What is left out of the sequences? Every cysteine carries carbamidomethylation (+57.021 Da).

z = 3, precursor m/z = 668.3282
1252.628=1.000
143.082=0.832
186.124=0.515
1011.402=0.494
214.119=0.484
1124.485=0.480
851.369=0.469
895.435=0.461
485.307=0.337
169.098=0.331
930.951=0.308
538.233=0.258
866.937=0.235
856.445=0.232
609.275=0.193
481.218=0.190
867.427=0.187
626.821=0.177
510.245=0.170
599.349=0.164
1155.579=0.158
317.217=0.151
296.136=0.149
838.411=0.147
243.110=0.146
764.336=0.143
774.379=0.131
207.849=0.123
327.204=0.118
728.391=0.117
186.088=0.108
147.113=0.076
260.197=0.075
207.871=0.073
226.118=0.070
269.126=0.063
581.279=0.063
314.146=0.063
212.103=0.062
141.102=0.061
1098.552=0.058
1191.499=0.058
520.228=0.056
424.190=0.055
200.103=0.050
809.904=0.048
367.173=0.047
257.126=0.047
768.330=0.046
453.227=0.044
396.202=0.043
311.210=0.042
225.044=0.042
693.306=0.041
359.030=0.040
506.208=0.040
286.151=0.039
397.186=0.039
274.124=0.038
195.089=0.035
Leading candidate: AAAGGGATGHPGGGQGAENPAGLK, 0.99
Mass error: +0.6 ppm
Intensity explained: 68%
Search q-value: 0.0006
Organism: Homo sapiens
Neutral mass: 2001.963 Da
Cleavage: one end was not made by the enzyme
Annotated peaks:
147.113  y1
260.197  y2
317.217  y3
485.307  y5
599.349  y6
728.391  y7
856.445  y9
1098.552  y12
1155.579  y13
1252.628  y14
626.821  y14^2
774.379  y17^2
809.904  y18^2
838.411  y19^2
866.937  y20^2
895.435  y21^2
930.951  y22^2
143.082  b2
214.119  b3
510.245  b14^2
367.173  b6-H2O
186.124  a3
141.102  int PA-CO
169.098  int PA
186.088  int GQ
195.089  int GH
200.103  int AAG
212.103  int NP
226.118  int PAG
243.110  int GGQ
257.126  int QGA
269.126  int PGGG
296.136  int TGH
314.146  int GQGA
397.186  int PGGGQ

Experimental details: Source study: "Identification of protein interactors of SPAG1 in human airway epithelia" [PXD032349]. The sample was prepared from Homo sapiens. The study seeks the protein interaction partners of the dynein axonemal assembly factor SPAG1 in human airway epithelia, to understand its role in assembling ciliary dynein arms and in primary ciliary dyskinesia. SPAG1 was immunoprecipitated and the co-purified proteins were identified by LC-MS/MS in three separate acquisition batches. The protein sample was treated with trypsin for digestion. Instrument: Q Exactive HF (fragmentation by HCD).